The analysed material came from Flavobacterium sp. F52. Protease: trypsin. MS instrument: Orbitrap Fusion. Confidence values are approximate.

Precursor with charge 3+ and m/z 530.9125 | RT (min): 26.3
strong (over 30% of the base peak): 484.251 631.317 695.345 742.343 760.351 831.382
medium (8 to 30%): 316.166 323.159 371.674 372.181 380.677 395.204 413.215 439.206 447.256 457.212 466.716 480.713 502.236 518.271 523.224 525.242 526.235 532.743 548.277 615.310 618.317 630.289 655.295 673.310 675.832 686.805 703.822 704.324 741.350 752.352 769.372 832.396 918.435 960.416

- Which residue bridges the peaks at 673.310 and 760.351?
  The interval measures 87.041 and matches serine (S), residue mass 87.032.

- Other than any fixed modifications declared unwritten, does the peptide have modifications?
  Nope.

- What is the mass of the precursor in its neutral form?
  1589.716 Da; that is (m/z − 1.00728) times 3.

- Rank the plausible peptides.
  SPFHGFSAEFAEHK
Chance of being right: 99%

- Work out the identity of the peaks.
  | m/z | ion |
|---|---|
| 316.166 | y5++ |
| 371.674 | b7-H2O++ |
| 380.677 | b7++ |
| 395.204 | y3-H2O |
| 413.215 | y3 |
| 439.206 | PFHG internal |
| 480.713 | b9++ |
| 484.251 | y4 |
| 525.242 | precursor-NH3+++ |
| 526.235 | b5 |
| 630.289 | y11++ |
| 631.317 | y5 |
| 655.295 | b6-H2O |
| 673.310 | b6 |
| 703.822 | y12++ |
| 704.324 | y12++ iso1 |
| 742.343 | b7-H2O |
| 752.352 | y13++ |
| 760.351 | b7 |
| 831.382 | b8 |
| 918.435 | y8 |
| 960.416 | b9 |

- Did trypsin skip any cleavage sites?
  None.

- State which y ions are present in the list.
  y3, y4, y5, y8, y11, y12 and y13.